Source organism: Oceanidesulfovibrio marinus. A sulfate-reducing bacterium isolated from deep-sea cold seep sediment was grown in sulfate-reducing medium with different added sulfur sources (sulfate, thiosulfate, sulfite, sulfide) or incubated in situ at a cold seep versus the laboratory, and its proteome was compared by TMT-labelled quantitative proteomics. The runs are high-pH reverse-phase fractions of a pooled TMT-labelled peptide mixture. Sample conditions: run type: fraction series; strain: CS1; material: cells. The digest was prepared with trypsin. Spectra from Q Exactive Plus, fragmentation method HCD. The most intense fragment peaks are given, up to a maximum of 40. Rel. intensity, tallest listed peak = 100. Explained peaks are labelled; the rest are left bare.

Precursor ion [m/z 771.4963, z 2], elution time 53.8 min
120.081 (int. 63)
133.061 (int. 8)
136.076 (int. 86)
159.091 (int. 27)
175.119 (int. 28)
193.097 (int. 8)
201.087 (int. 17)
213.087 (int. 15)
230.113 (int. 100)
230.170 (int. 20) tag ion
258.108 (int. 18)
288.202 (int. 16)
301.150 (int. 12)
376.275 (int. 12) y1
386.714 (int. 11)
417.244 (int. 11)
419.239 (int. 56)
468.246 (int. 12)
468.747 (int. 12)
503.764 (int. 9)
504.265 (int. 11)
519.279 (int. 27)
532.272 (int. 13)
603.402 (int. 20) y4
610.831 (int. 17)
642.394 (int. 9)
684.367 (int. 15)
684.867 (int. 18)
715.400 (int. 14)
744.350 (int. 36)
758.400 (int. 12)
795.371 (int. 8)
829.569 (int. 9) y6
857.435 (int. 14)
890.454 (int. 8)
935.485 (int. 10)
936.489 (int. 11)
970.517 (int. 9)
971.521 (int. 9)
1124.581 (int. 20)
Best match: GGVVVSTILLGGLK[+229.1629] (prob. 60%)
Neutral mass: 1540.978 Da